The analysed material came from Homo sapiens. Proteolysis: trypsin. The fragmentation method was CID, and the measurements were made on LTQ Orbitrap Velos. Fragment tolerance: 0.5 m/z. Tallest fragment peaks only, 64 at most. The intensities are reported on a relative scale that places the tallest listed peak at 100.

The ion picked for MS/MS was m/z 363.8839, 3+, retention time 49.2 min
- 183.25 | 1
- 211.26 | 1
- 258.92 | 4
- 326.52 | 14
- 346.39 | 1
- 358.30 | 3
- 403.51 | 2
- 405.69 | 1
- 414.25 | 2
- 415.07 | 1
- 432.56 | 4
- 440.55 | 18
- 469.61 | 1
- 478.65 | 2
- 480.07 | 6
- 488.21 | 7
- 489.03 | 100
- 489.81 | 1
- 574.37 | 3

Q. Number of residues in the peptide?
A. The peptide is 9 residues long.

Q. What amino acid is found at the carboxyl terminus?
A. K (lysine).

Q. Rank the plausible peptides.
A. LPSFELLHK(+6)
How sure: 98%
Runners-up: none found

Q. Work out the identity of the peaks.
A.
258.92 y4 2+
326.52 y8 3+
358.30 prec-H2O 3+
440.55 y7 2+
480.07 y8-H2O 2+
489.03 y8 2+
574.37 b5

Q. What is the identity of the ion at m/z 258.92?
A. m/z 258.92 is due to y4 2+, that is, the last 4 residues (LLHK), charge 2+.

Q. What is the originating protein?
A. DNA damage-binding protein 1 (DDB1, Q16531), residues 571 to 579.

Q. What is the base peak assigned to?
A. Assignment for m/z 489.03: y8 2+, i.e. the last 8 residues (PSFELLHK), charge 2+.

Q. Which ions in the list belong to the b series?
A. b5.